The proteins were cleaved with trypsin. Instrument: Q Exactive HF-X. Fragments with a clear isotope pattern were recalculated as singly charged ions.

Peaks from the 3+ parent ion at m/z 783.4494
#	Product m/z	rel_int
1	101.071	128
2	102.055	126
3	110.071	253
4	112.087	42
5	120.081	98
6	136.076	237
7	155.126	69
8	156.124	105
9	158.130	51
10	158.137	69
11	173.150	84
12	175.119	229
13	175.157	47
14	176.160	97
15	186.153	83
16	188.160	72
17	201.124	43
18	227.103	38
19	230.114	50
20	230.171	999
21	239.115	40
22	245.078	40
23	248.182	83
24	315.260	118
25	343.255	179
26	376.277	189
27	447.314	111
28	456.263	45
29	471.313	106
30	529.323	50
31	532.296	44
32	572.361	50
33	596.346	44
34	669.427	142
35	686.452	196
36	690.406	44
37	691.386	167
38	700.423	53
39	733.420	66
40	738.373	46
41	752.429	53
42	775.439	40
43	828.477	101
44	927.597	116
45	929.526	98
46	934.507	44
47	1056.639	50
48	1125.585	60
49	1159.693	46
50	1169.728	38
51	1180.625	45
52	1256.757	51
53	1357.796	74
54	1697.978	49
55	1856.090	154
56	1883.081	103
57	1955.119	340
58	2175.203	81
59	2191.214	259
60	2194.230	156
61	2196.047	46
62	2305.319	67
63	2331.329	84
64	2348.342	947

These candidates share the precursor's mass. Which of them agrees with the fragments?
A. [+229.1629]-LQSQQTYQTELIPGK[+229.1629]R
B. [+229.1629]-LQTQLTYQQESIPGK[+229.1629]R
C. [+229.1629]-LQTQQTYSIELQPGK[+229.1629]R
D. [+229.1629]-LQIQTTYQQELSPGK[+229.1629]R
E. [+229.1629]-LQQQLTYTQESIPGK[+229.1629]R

Choice C ([+229.1629]-LQTQQTYSIELQPGK[+229.1629]R). Totals of matched b and y ions: 4 for A, 6 for B, 12 for C, 4 for D and 4 for E.

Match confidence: almost certain
Assigned peaks:
175.119 y1
686.452 y4
927.597 y6
1056.639 y7
1169.728 y8
1256.757 y9
343.255 b1
471.313 b2
572.361 b3
700.423 b4
828.477 b5
929.526 b6
669.427 y4-NH3
752.429 y11-NH3 2+
315.260 a1
2348.342 prec
101.071 immonium Q
102.055 immonium E
112.087 immonium R-NH3
136.076 immonium Y
230.171 intact tag